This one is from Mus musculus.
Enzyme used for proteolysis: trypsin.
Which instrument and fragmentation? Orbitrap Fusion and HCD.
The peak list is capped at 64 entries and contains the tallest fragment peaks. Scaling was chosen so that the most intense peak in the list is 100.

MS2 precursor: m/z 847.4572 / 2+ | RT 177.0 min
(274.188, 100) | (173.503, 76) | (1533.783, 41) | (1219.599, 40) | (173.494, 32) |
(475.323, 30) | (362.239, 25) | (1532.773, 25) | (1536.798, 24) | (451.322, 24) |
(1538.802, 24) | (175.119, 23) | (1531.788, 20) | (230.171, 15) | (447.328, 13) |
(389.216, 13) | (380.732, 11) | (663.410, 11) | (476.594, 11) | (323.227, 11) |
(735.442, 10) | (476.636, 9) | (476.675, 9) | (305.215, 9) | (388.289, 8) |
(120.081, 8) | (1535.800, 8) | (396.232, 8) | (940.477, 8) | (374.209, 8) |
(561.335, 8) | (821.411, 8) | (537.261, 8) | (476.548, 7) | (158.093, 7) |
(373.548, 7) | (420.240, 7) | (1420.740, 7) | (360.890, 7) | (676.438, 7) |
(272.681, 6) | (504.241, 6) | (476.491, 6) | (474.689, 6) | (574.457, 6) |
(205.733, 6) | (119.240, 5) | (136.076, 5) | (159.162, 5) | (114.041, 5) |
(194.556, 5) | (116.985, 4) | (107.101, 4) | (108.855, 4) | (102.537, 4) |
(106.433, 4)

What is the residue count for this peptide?
12 amino acid residues.

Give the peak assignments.
175.119,y1
274.188,y2
389.216,y3
504.241,y4
1219.599,y10
362.239,b1
475.323,b2
735.442,b4
1420.740,b10
158.093,y1-NH3
447.328,a2
374.209,LPY internal
136.076,Imm-Y
305.215,intact tag

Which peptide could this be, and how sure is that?
1) (tmtpro)-GLPYLVNEDDVR (confidence 99%)

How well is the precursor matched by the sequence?
m/z (calc) = 847.4576; error = -0.5 ppm.

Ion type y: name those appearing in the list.
y1, y2, y3, y4 and y10.